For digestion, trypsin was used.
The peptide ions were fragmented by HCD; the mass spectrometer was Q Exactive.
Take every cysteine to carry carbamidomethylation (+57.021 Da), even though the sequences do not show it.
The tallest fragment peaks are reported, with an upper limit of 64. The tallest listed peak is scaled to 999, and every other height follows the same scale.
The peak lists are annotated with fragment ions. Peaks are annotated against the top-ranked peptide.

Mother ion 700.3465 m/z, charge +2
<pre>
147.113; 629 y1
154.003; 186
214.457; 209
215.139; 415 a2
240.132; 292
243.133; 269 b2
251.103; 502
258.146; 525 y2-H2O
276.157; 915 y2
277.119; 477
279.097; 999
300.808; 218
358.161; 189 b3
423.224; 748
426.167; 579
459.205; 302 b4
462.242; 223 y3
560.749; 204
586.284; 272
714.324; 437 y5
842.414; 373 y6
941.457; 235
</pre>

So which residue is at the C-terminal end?
Lysine, i.e. K.

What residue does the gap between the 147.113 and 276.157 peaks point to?
The peaks are 129.044 apart, matching glutamate (E) with residue mass 129.043.

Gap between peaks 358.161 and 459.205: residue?
The gap equals 101.044 and corresponds to threonine (T), which has a residue mass of 101.048.

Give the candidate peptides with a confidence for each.
LEDTVKHDWEK
How sure: 99%
Competing matches: none

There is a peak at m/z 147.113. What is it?
Ion y1 is the peak at m/z 147.113: the last residue (K), charge 1+.